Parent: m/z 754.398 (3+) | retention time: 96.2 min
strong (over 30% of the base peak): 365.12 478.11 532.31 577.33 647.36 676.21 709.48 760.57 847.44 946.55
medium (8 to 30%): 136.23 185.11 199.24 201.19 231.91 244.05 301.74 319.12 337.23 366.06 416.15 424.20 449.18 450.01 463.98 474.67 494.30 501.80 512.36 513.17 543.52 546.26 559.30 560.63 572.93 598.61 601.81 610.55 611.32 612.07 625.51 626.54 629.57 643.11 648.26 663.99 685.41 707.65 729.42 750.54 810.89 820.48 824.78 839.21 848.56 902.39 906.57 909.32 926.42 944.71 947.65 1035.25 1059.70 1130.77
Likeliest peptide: SGGYLVINPTEALVSIDVNSGR, probability 0.99
Molecular formula: C98H161N27O34
Theoretical neutral mass: 2260.1699 Da
Cleavages seen: 12 of 21
Neutral mass: 2260.172 Da
Stretches of unproven order: S1-Y4, I7-N8, P9-E11, V18-N19, S20-R22
Labelled peaks:
- 136.23: imm(Y)
- 319.12: y3+
- 365.12: b4+
- 424.20: y8++
- 478.11: b5+
- 532.31: y5+
- 559.30: b6-H2O+
- 577.33: b6+
- 601.81: b12++
- 647.36: y6+
- 648.26: y6+ iso1
- 729.42: y14++
- 760.57: y7+
- 847.44: y8+
- 848.56: y8+ iso1
- 946.55: y9+
- 947.65: y9+ iso1
- 1035.25: b21-H2O++
- 1059.70: y10+
- 1130.77: y11+

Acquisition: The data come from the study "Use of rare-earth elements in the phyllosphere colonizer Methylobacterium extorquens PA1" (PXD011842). Species sampled: Methylorubrum extorquens PA1. Sample conditions: strain: PA1; material: bacterial cells. Peptides were produced with trypsin as the protease. Fragmentation was carried out by HCD, with Orbitrap Fusion as the instrument. Fragment masses are of low resolution, good to about 0.5 m/z.